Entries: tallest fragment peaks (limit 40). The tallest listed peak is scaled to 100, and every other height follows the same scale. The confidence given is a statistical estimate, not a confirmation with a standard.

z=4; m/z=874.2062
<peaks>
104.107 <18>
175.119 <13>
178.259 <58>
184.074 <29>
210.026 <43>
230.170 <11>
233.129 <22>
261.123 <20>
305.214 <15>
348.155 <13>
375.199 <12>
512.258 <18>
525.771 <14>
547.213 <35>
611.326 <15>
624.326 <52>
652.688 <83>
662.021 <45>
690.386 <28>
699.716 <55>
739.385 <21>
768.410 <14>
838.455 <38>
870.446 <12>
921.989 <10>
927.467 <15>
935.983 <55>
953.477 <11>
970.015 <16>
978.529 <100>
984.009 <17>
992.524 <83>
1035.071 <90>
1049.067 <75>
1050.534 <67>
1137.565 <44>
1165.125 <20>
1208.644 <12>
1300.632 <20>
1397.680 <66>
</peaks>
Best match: [+304.2071]-RPEIPTEQSREENLIPYSPDVQVHAER
ID confidence: confident, 99%
Mods: a TMTpro tag on the N-terminus; Theoretical neutral mass: 3492.7922 Da; Error: +1.0 ppm; Explained intensity: 59%; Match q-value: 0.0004; Taxon: Mus musculus; Observed mass: 3492.796 Da
Assignments: 175.119 -> y1 | 233.129 -> internal-PY-CO | 261.123 -> internal-PY | 305.214 -> whole tag | 348.155 -> internal-PYS | 375.199 -> y3 | 512.258 -> y4 | 525.771 -> y9^2+ | 611.326 -> y5 | 624.326 -> b13^3+ | 662.021 -> b14^3+ | 699.716 -> b15^3+ | 739.385 -> y6 | 838.455 -> y7 | 870.446 -> b12-NH3^2+ | 927.467 -> b13-NH3^2+ | 935.983 -> b13^2+ | 953.477 -> y8 | 984.009 -> b14-NH3^2+ | 992.524 -> b14^2+ | 1049.067 -> b15^2+ | 1050.534 -> y9 | 1137.565 -> y10 | 1300.632 -> y11 | 1397.680 -> y12

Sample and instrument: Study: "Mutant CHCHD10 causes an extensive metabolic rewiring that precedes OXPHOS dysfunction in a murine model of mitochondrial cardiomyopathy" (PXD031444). The origin of the sample is Mus musculus. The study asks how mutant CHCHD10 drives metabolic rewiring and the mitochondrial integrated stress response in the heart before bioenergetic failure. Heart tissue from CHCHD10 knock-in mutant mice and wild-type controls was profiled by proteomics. Experimental condition: material: heart. The protease used was trypsin. Mass spectrometer: Orbitrap Fusion Lumos. Fragmentation method: HCD.